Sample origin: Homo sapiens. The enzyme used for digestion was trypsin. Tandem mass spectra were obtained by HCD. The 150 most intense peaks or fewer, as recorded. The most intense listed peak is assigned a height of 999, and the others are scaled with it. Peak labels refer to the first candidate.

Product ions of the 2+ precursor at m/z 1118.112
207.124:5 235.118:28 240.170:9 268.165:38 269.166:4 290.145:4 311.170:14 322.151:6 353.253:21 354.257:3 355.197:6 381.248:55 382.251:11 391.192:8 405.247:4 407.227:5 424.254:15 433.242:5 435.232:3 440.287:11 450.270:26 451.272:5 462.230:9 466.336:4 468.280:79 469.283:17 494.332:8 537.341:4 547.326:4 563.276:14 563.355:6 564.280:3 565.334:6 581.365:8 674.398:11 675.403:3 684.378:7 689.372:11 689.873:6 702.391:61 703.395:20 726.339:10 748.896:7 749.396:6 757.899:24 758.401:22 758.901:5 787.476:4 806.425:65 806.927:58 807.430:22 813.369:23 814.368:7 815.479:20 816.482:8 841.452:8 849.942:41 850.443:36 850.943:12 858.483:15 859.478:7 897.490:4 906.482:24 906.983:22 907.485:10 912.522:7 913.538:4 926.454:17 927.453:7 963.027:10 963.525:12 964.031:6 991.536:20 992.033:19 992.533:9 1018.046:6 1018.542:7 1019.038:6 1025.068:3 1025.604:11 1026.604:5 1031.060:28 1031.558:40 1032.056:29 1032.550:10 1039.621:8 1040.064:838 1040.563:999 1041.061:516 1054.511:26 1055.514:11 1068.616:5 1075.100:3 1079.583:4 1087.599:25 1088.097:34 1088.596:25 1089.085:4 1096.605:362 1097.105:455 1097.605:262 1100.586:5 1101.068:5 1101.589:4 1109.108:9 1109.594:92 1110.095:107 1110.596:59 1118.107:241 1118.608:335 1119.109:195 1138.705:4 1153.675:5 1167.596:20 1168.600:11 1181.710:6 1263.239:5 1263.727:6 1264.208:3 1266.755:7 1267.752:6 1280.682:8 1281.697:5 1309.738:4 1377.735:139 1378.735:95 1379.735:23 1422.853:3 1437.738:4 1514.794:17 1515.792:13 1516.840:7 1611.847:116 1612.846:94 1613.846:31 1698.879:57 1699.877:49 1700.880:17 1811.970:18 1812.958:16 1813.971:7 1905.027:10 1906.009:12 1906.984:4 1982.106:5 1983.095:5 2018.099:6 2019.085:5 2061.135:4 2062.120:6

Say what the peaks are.
207.124 is int. PH-CO, 235.118 is int. PH, 268.165 is int. PGL, 269.166 is int. PGL isotope, 290.145 is y2, 311.170 is b3, 322.151 is int. SPH, 381.248 is int. PGLL, 382.251 is int. PGLL isotope, 391.192 is y3, 424.254 is b4, 435.232 is int. LSPH, 462.230 is y4, 468.280 is int. PGLLS, 469.283 is int. PGLLS isotope, 537.341 is b5, 563.276 is y5, 564.280 is y5 isotope, 565.334 is int. PGLLSP, 689.372 is y12(2+), 689.873 is y12(2+) isotope, 726.339 is y6, 748.896 is y13-H2O(2+), 749.396 is y13-H2O(2+) isotope, 757.899 is y13(2+), 758.401 is y13(2+) isotope, 758.901 is y13(2+) 2nd isotope, 806.425 is y14(2+), 806.927 is y14(2+) isotope, 807.430 is y14(2+) 2nd isotope, 813.369 is y7, 814.368 is y7 isotope, 849.942 is y15(2+), 850.443 is y15(2+) isotope, 850.943 is y15(2+) 2nd isotope, 858.483 is b8, 906.482 is y16(2+), 906.983 is y16(2+) isotope, 907.485 is y16(2+) 2nd isotope, 926.454 is y8, 927.453 is y8 isotope, 963.027 is y17(2+), 963.525 is y17(2+) isotope, 964.031 is y17(2+) 2nd isotope, 991.536 is y18(2+), 992.033 is y18(2+) isotope, 992.533 is y18(2+) 2nd isotope, 1031.060 is b19(2+), 1031.558 is y19-NH3(2+), 1032.056 is y19-NH3(2+) isotope, 1032.550 is y19-NH3(2+) 2nd isotope, 1040.064 is y19(2+), 1040.563 is y19(2+) isotope, 1041.061 is y19(2+) 2nd isotope, 1054.511 is y9, 1055.514 is y9 isotope, 1068.616 is b10, 1109.108 is p-H2O(2+), 1109.594 is p-NH3(2+), 1110.095 is p-NH3(2+) isotope, 1110.596 is p-NH3(2+) 2nd isotope, 1118.107 is p(2+), 1118.608 is p(2+) isotope, 1119.109 is p(2+) 2nd isotope, 1167.596 is y10, 1168.600 is y10 isotope, 1181.710 is b11, 1280.682 is y11, 1281.697 is y11 isotope, 1377.735 is y12, 1378.735 is y12 isotope, 1379.735 is y12 2nd isotope, 1422.853 is b13, 1514.794 is y13, 1515.792 is y13 isotope, 1611.847 is y14, 1612.846 is y14 isotope, 1613.846 is y14 2nd isotope, 1698.879 is y15, 1699.877 is y15 isotope, 1700.880 is y15 2nd isotope, 1811.970 is y16, 1812.958 is y16 isotope, 1813.971 is y16 2nd isotope

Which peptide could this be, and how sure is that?
[Carbamyl]-IPGLLSPHPLLQLSYTATDR
Conf.: 99%

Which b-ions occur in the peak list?
b3, b4, b5, b8, b10, b11, b13 and b19.

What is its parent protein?
Fatty acid synthase (FASN, P49327), residues 1256 to 1275.

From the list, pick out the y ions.
y2, y3, y4, y5, y6, y7, y8, y9, y10, y11, y12, y13, y14, y15, y16, y17, y18 and y19.